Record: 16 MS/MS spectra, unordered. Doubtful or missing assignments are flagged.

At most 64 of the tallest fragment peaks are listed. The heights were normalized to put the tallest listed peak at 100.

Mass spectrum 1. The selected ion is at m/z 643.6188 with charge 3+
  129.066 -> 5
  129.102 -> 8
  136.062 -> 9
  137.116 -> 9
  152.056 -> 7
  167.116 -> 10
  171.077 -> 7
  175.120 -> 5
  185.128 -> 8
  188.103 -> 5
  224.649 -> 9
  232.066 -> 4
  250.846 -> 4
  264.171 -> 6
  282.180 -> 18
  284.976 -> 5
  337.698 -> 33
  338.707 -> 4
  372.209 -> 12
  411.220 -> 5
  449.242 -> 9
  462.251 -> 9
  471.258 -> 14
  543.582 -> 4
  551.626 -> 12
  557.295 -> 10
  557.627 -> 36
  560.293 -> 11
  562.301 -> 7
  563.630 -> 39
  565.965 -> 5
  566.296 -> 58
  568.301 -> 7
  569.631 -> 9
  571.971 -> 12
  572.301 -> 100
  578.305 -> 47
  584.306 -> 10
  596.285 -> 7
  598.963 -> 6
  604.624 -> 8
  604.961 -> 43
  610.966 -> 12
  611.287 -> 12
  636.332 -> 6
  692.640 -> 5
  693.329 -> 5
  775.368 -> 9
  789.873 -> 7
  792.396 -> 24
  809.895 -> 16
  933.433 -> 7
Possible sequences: no peptide assigned

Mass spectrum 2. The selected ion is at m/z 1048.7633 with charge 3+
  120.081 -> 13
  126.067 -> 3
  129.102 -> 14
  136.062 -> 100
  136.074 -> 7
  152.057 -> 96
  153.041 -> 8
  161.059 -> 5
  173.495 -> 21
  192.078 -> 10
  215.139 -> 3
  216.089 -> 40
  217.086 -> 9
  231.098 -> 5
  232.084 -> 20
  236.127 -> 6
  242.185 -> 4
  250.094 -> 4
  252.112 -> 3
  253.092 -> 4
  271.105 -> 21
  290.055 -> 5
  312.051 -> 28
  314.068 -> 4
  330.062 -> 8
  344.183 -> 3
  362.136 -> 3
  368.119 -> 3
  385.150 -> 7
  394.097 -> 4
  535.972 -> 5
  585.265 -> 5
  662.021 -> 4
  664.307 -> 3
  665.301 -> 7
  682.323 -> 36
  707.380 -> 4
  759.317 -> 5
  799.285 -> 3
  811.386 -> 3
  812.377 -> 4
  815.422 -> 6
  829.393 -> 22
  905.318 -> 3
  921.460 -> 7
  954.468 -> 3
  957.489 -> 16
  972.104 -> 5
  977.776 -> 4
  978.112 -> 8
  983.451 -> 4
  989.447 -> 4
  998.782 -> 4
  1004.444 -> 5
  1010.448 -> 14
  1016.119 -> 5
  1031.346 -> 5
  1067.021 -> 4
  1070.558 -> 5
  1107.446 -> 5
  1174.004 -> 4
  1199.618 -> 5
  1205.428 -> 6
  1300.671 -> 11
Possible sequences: {"DTYS[Phospho]DRSGSSS[Phospho]PDSEITELKFPSINHD": 0.30, "DTYS[Phospho]DRSGS[Phospho]SSPDSEITELKFPSINHD": 0.20, "DTYSDRS[Phospho]GSSS[Phospho]PDSEITELKFPSINHD": 0.15, "DTYSDRS[Phospho]GS[Phospho]SSPDSEITELKFPSINHD": 0.10}
The peaks do not settle the modification site.
Ion assignments for the leading candidate: 120.081 = F immonium | 136.074 = Y immonium | 217.086 = b2 | 253.092 = y2-H2O | 271.105 = y2 | 344.183 = EIT internal | 362.136 = b3-H2O | 368.119 = y3-NH3 | 385.150 = y3 | 585.265 = y5 | 664.307 = y6-H2O | 665.301 = y6-NH3 | 682.323 = y6 | 707.380 = y12++ | 811.386 = y7-H2O | 815.422 = y14++ | 829.393 = y7 | 905.318 = b7 | 921.460 = y16++ | 957.489 = y8 | 1016.119 = precursor-H3PO4+++ | 1031.346 = b9-H2O | 1199.618 = y10 | 1205.428 = b11-H3PO4 | 1300.671 = y11

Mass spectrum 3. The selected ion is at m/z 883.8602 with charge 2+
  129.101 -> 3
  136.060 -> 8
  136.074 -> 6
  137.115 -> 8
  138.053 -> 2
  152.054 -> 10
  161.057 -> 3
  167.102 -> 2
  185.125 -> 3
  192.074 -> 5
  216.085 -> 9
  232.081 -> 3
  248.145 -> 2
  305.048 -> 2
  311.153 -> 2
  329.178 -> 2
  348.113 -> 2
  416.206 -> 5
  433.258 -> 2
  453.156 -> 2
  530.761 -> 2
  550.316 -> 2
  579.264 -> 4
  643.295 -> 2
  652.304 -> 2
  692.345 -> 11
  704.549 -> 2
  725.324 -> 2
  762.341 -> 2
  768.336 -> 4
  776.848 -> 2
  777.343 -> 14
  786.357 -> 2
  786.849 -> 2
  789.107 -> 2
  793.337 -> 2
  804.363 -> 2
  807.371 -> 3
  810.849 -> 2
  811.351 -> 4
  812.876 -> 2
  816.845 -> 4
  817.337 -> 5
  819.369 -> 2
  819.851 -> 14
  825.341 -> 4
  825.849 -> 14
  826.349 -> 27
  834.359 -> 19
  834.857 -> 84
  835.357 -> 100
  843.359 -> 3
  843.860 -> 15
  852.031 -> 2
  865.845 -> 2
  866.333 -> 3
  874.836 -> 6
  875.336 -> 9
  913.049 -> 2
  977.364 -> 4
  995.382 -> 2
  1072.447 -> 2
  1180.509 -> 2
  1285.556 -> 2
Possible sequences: {"DSYSSSR[Label:13C(6)15N(4)]S[Phospho]DLYSSGR[Label:13C(6)15N(4)]": 0.35, "DSYSS[Phospho]SR[Label:13C(6)15N(4)]SDLYSSGR[Label:13C(6)15N(4)]": 0.30, "DSYSSS[Phospho]R[Label:13C(6)15N(4)]SDLYSSGR[Label:13C(6)15N(4)]": 0.30}
The peaks do not settle the modification site.
Ion assignments for the leading candidate: 136.074 = Y immonium | 185.125 = y1 | 329.178 = y3 | 348.113 = b3-H2O | 416.206 = y4 | 453.156 = b4 | 579.264 = y5 | 652.304 = y12-H3PO4++ | 692.345 = y6 | 777.343 = y14-H3PO4++ | 793.337 = b7 | 807.371 = y7 | 817.337 = y14-H2O++ | 826.349 = y14++ | 834.857 = precursor-H3PO4++ | 835.357 = precursor-H3PO4++ 13C | 874.836 = precursor-H2O++ | 875.336 = precursor-NH3++ | 977.364 = b9-H3PO4

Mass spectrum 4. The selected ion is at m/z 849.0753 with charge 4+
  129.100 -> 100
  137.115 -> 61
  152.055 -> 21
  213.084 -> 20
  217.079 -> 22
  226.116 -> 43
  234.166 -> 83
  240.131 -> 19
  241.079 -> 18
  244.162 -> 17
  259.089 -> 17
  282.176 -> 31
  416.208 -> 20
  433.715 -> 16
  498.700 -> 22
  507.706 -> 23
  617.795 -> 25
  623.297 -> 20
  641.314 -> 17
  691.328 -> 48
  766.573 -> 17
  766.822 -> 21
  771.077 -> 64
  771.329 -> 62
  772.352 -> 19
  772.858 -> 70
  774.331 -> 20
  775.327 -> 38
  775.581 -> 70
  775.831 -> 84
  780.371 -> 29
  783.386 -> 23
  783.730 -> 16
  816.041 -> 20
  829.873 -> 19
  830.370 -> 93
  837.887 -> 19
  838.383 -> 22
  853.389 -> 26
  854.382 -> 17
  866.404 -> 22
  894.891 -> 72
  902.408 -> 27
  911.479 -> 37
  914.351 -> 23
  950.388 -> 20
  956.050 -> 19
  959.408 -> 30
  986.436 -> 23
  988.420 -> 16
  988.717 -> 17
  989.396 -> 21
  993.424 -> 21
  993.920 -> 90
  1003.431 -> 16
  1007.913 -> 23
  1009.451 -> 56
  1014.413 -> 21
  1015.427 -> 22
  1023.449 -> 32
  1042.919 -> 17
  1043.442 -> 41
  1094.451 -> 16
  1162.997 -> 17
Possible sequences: no confident match

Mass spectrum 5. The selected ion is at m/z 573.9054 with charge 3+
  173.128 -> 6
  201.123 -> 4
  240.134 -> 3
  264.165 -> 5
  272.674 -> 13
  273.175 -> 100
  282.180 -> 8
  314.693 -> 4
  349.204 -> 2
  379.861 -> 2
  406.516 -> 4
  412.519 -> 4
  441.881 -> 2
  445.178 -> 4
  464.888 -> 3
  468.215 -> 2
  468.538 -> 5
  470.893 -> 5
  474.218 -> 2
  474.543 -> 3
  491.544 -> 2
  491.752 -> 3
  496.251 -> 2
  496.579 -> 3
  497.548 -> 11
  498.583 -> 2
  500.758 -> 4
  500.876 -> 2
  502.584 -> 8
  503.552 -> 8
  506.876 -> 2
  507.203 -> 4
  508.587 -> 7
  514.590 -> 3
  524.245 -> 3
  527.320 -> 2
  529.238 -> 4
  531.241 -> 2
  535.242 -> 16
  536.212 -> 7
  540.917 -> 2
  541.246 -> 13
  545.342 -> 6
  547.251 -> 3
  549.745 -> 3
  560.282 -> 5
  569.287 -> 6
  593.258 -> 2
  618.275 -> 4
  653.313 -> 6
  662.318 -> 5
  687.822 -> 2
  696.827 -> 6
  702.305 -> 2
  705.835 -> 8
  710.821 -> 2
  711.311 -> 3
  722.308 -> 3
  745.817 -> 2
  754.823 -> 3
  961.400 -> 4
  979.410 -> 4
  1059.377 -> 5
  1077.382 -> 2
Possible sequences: {"LSGEHS[Phospho]ESST[Phospho]PR[Label:13C(6)15N(4)]PR[Label:13C(6)15N(4)]": 0.55, "LSGEHSES[Phospho]ST[Phospho]PR[Label:13C(6)15N(4)]PR[Label:13C(6)15N(4)]": 0.20, "LSGEHSESS[Phospho]T[Phospho]PR[Label:13C(6)15N(4)]PR[Label:13C(6)15N(4)]": 0.15}
The peaks do not settle the modification site.
Ion assignments for the leading candidate: 173.128 = a2 | 201.123 = b2 | 240.134 = b3-H2O | 264.165 = y2-H2O | 273.175 = y4++ | 282.180 = y2 | 314.693 = y5-H3PO4++ | 445.178 = T[Phospho]PR[Label:13C(6)15N(4)] internal | 496.251 = a5 | 507.203 = y12+++ | 524.245 = b5 | 536.212 = y13+++ | 541.246 = precursor-H3PO4+++ | 545.342 = y4 | 549.745 = y9-H3PO4++ | 618.275 = y10-H3PO4++ | 711.311 = y12-H3PO4++ | 722.308 = b7-H3PO4 | 754.823 = y13-H3PO4++ | 1077.382 = b10-H3PO4

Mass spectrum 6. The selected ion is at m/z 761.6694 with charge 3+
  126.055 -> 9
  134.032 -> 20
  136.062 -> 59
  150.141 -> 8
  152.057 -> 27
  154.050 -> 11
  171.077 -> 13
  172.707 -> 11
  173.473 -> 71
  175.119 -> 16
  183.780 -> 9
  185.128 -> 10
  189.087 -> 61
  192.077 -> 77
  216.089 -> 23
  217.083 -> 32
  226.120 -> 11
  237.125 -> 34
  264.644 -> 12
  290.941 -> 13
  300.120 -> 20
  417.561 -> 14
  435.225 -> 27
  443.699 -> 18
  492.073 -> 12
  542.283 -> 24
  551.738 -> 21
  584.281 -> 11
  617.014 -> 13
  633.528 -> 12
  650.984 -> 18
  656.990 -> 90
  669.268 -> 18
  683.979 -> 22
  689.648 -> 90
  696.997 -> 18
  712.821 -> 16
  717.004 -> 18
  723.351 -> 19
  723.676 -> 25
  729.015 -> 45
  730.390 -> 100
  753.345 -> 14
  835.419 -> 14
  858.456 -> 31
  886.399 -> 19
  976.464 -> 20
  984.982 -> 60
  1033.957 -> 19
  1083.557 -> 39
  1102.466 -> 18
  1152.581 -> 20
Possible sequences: unassigned

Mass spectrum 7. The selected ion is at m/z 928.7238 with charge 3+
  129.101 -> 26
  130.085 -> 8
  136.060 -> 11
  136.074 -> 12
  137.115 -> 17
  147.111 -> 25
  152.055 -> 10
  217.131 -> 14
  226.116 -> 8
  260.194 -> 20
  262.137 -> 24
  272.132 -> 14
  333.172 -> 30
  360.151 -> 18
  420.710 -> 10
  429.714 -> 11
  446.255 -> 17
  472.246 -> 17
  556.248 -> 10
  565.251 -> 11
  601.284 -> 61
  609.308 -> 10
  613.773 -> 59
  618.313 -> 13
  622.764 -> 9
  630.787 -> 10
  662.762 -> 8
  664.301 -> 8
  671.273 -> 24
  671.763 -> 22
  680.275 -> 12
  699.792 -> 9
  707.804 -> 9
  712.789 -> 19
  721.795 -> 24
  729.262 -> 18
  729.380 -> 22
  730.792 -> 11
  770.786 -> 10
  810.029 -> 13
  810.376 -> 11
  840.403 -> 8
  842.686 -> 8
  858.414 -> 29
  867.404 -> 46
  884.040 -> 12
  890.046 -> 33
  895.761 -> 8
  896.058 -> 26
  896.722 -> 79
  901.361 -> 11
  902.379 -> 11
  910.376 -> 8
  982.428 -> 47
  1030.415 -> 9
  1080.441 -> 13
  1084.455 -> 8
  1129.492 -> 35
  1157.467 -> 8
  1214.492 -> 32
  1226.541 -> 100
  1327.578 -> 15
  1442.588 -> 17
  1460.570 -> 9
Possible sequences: {"RDSLEKES[Phospho]SDDDTPFDGSNYLADK": 0.55, "RDSLEKESS[Phospho]DDDTPFDGSNYLADK": 0.45}
The peaks do not settle the modification site.
Ion assignments for the leading candidate: 129.101 = y1-H2O | 130.085 = y1-NH3 | 136.074 = Y immonium | 147.111 = y1 | 262.137 = y2 | 272.132 = b2 | 333.172 = y3 | 360.151 = PFD internal | 420.710 = b7-H2O++ | 429.714 = b7++ | 446.255 = y4 | 472.246 = b4 | 556.248 = y10-H2O++ | 565.251 = y10++ | 601.284 = b5 | 609.308 = y5 | 613.773 = y11++ | 622.764 = b11-H3PO4++ | 662.762 = b11-H2O++ | 664.301 = y12++ | 671.763 = b11++ | 680.275 = b12-H3PO4++ | 712.789 = y13-H2O++ | 721.795 = y13++ | 729.262 = b12++ | 729.380 = b6 | 730.792 = b13-H3PO4++ | 770.786 = b13-H2O++ | 810.376 = y7 | 840.403 = b7-H2O | 858.414 = b7 | 867.404 = y8 | 896.058 = precursor-H3PO4+++ | 910.376 = b16-H3PO4++ | 982.428 = y9 | 1129.492 = y10 | 1226.541 = y11 | 1327.578 = y12 | 1442.588 = y13 | 1460.570 = b13-H3PO4

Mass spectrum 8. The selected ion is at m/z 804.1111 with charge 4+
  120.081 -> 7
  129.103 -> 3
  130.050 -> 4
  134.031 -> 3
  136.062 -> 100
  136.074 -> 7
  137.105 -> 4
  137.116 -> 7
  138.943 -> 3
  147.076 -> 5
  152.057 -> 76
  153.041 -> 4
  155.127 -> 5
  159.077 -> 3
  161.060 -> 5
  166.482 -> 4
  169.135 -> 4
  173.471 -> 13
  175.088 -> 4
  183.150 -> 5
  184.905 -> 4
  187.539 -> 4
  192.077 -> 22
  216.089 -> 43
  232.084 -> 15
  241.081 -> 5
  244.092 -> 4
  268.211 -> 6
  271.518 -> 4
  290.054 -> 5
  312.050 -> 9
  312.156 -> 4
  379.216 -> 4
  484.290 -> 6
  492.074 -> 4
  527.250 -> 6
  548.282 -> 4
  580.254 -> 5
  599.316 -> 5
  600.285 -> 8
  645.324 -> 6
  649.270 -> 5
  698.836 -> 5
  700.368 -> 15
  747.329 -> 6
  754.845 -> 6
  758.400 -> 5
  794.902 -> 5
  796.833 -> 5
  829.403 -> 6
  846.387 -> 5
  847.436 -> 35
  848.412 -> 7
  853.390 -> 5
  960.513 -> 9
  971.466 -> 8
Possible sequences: unidentified

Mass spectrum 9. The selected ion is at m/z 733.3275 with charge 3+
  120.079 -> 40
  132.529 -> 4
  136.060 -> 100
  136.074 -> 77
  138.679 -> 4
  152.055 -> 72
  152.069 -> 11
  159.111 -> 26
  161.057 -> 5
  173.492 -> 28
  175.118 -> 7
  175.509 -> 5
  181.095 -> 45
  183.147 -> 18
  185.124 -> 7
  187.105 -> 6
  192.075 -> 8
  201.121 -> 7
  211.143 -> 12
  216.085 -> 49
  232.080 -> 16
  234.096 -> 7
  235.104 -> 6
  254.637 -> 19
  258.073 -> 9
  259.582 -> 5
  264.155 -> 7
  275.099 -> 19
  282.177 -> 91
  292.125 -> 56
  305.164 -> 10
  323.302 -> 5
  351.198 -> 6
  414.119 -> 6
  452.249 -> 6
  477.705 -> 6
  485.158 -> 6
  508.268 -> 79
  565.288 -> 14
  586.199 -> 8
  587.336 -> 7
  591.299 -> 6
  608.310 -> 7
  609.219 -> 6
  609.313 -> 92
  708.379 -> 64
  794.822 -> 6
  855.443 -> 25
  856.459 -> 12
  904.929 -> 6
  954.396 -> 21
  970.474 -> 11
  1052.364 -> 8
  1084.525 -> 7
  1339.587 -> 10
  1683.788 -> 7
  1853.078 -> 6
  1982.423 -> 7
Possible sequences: {"YQPLASTAS[Phospho]DNDFVTPEPR[Label:13C(6)15N(4)]": 0.55, "YQPLAS[Phospho]TASDNDFVTPEPR[Label:13C(6)15N(4)]": 0.30, "YQPLAST[Phospho]ASDNDFVTPEPR[Label:13C(6)15N(4)]": 0.10}
The peaks do not settle the modification site.
Ion assignments for the leading candidate: 120.079 = F immonium | 136.074 = Y immonium | 183.147 = PL-CO internal | 185.124 = y1 | 201.121 = VT internal | 211.143 = PL internal | 254.637 = y4++ | 275.099 = b2-NH3 | 282.177 = y2 | 292.125 = b2 | 305.164 = y5++ | 508.268 = y4 | 591.299 = y5-H2O | 609.313 = y5 | 708.379 = y6 | 855.443 = y7 | 856.459 = y7 13C | 904.929 = y17-H3PO4++ | 970.474 = y8 | 1084.525 = y9 | 1339.587 = y12-H3PO4

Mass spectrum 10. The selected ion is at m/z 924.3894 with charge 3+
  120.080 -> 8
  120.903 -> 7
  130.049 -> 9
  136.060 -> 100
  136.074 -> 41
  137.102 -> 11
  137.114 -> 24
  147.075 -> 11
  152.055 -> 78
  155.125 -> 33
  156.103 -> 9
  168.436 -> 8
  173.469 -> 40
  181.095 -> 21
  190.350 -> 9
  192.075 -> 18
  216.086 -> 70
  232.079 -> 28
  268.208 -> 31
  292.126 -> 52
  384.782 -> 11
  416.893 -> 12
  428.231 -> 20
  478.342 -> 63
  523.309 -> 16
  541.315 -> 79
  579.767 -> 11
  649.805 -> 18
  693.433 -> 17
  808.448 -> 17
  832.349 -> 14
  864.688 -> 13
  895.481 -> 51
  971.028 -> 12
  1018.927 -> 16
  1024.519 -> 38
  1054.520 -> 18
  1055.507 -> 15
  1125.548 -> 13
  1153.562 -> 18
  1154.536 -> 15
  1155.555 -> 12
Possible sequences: {"YQK[Label:13C(6)15N(2)]LPS[Phospho]DEDES[Phospho]GTEESDNTPLLK[Label:13C(6)15N(2)]": 0.80, "YQK[Label:13C(6)15N(2)]LPSDEDES[Phospho]GT[Phospho]EESDNTPLLK[Label:13C(6)15N(2)]": 0.10, "YQK[Label:13C(6)15N(2)]LPS[Phospho]DEDESGT[Phospho]EESDNTPLLK[Label:13C(6)15N(2)]": 0.05}
The peaks do not settle the modification site.
Ion assignments for the leading candidate: 136.074 = Y immonium | 137.114 = y1-H2O | 155.125 = y1 | 268.208 = y2 | 292.126 = b2 | 428.231 = b3 | 478.342 = y4 | 523.309 = b4-H2O | 541.315 = b4 | 693.433 = y6 | 808.448 = y7 | 895.481 = y8 | 1024.519 = y9 | 1153.562 = y10

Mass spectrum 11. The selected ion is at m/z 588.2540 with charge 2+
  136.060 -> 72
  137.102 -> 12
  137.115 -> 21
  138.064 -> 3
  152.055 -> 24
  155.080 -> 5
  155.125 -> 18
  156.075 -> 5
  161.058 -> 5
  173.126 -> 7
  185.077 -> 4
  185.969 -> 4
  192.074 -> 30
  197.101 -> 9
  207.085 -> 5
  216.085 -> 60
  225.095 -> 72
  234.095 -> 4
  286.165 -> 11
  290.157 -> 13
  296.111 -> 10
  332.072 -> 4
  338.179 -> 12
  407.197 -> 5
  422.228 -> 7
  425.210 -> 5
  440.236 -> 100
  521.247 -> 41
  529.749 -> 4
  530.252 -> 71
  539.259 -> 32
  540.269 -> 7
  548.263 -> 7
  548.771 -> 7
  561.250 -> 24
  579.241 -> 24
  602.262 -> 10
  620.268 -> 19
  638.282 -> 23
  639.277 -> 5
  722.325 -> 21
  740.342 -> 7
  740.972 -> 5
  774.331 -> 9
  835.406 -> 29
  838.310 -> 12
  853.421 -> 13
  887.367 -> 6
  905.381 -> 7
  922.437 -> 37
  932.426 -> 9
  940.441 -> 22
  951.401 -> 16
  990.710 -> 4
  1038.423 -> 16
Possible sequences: {"HSLSGSS[Phospho]PGMK[Label:13C(6)15N(2)]": 0.80, "HSLSGS[Phospho]SPGMK[Label:13C(6)15N(2)]": 0.15}
The peaks do not settle the modification site.
Ion assignments for the leading candidate: 137.115 = y1-H2O | 155.125 = y1 | 197.101 = a2 | 207.085 = b2-H2O | 225.095 = b2 | 286.165 = y2 | 338.179 = b3 | 407.197 = b4-H2O | 422.228 = y4-H2O | 425.210 = b4 | 440.236 = y4 | 539.259 = precursor-H3PO4++ | 579.241 = precursor-H2O++ | 638.282 = b7-H3PO4 | 639.277 = b7-H3PO4 13C | 740.342 = y8-H3PO4 | 838.310 = y8 | 853.421 = y9-H3PO4 | 940.441 = y10-H3PO4 | 951.401 = y9 | 1038.423 = y10

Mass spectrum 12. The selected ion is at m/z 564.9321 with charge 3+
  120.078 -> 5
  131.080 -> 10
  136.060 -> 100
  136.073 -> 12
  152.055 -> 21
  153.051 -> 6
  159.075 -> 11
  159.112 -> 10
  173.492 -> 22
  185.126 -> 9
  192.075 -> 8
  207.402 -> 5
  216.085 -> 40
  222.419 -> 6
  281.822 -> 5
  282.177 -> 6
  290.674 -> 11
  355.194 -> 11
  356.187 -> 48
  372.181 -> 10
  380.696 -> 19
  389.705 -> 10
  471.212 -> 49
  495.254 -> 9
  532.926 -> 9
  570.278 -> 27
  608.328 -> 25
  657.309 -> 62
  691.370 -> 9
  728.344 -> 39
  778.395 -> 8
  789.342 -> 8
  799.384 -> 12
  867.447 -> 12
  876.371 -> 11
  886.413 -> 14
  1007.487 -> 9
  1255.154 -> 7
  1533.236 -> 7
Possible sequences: {"SR[Label:13C(6)15N(4)]TAS[Phospho]LTSAASVDGNR[Label:13C(6)15N(4)]": 0.50, "S[Phospho]R[Label:13C(6)15N(4)]TASLTSAASVDGNR[Label:13C(6)15N(4)]": 0.30, "SR[Label:13C(6)15N(4)]T[Phospho]ASLTSAASVDGNR[Label:13C(6)15N(4)]": 0.15}
The peaks do not settle the modification site.
Ion assignments for the leading candidate: 131.080 = SA-CO internal | 159.075 = SA internal | 185.126 = y1 | 355.194 = b3 | 356.187 = y3 | 471.212 = y4 | 570.278 = y5 | 608.328 = b6-H3PO4 | 657.309 = y6 | 728.344 = y7 | 789.342 = b7-H2O | 799.384 = y8 | 867.447 = b9-H3PO4 | 876.371 = b8-H2O | 886.413 = y9

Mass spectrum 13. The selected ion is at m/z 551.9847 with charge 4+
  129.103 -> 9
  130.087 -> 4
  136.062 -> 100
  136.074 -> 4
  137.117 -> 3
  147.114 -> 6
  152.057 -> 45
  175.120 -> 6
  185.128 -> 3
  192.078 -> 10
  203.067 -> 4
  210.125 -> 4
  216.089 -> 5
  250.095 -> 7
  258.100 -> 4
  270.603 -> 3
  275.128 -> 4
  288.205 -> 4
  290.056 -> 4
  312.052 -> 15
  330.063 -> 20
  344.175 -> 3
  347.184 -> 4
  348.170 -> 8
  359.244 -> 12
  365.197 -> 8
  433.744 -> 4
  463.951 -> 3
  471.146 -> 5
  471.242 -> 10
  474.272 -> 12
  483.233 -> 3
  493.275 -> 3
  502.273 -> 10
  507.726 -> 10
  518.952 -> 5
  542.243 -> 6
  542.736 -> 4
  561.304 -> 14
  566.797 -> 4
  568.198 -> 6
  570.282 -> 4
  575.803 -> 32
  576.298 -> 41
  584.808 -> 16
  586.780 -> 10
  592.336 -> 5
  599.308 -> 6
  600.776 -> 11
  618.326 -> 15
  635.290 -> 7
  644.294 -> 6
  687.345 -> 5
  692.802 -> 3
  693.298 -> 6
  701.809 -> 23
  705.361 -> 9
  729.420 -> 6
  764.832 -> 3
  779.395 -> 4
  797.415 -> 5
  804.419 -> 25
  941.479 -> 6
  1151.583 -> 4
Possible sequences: unknown

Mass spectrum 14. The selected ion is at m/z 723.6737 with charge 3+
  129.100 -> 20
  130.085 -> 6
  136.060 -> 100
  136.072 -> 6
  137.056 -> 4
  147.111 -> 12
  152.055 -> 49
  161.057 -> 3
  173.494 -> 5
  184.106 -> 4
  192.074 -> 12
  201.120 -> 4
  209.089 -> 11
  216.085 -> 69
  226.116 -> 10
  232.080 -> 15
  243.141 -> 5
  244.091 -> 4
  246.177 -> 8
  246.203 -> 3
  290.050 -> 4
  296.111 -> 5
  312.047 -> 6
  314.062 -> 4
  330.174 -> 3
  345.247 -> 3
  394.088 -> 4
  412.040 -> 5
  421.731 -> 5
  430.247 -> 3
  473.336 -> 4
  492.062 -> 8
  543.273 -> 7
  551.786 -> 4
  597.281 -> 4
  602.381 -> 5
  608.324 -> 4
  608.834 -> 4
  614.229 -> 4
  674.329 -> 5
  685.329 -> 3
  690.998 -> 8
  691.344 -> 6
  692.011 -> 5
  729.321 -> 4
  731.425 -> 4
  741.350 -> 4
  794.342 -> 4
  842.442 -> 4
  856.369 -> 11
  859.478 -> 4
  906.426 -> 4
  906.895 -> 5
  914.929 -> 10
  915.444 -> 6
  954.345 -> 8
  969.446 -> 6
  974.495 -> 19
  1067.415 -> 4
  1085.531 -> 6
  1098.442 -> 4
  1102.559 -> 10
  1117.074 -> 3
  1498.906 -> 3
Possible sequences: {"NKSNES[Phospho]VDIQDQEEKVVK": 0.85, "NKS[Phospho]NESVDIQDQEEKVVK": 0.15}
The peaks do not settle the modification site.
Ion assignments for the leading candidate: 129.100 = y1-H2O | 130.085 = y1-NH3 | 147.111 = y1 | 226.116 = b2-NH3 | 243.141 = b2 | 246.177 = y2 | 330.174 = b3 | 345.247 = y3 | 421.731 = y7-NH3++ | 430.247 = y7++ | 473.336 = y4 | 543.273 = y9-NH3++ | 551.786 = y9++ | 602.381 = y5 | 608.324 = y10++ | 608.834 = y10++ 13C | 690.998 = precursor-H3PO4+++ | 731.425 = y6 | 741.350 = b7-H3PO4 | 842.442 = y7-NH3 | 856.369 = b8-H3PO4 | 859.478 = y7 | 914.929 = y16-H3PO4++ | 915.444 = y16-H3PO4++ 13C | 954.345 = b8 | 969.446 = b9-H3PO4 | 974.495 = y8 | 1067.415 = b9 | 1085.531 = y9-NH3 | 1102.559 = y9

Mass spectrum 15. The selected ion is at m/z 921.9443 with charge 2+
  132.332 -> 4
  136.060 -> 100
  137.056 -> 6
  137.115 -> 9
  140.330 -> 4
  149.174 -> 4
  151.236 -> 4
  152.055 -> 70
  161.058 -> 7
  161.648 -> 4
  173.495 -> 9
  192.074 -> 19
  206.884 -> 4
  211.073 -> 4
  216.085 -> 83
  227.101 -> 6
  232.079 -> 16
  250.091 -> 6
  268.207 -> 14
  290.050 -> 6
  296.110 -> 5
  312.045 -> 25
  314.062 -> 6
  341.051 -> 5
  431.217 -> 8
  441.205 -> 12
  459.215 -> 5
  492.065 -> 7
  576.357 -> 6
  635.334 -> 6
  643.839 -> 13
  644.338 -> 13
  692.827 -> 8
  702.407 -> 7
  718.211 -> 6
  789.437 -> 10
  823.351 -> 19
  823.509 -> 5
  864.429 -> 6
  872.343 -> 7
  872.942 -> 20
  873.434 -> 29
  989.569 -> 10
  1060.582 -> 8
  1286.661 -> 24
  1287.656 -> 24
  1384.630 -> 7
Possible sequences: none found

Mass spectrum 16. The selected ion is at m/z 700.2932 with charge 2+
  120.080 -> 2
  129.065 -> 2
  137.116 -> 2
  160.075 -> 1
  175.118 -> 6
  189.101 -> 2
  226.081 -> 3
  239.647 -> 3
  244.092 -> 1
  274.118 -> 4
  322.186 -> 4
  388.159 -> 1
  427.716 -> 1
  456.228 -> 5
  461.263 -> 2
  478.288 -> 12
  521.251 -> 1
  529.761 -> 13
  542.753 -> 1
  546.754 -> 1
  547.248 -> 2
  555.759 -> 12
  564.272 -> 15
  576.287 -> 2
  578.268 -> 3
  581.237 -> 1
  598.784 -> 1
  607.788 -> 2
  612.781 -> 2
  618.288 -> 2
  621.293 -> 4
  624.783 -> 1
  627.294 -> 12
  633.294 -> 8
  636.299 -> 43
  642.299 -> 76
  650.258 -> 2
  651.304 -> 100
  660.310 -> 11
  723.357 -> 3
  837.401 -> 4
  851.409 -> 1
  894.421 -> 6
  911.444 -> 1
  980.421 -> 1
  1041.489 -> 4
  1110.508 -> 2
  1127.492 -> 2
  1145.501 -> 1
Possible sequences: {"SSS[Phospho]FGNFDRFR": 0.80, "SS[Phospho]SFGNFDRFR": 0.15}
The peaks do not settle the modification site.
Ion assignments for the leading candidate: 120.080 = F immonium | 175.118 = y1 | 244.092 = b3-H3PO4 | 322.186 = y2 | 427.716 = y6++ | 456.228 = y7++ | 461.263 = y3-NH3 | 478.288 = y3 | 521.251 = y8-NH3++ | 529.761 = y8++ | 564.272 = y9-H3PO4++ | 576.287 = y4-NH3 | 607.788 = y10-H3PO4++ | 651.304 = precursor-H3PO4++ | 723.357 = y5-NH3 | 837.401 = y6-NH3 | 894.421 = y7-NH3 | 911.444 = y7 | 980.421 = b9-H3PO4 | 1041.489 = y8-NH3 | 1127.492 = b10-H3PO4

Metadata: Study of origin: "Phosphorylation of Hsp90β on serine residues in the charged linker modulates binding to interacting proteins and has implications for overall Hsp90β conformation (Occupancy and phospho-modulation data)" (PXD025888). The sample was prepared from Homo sapiens. Spectra were acquired on Orbitrap Fusion.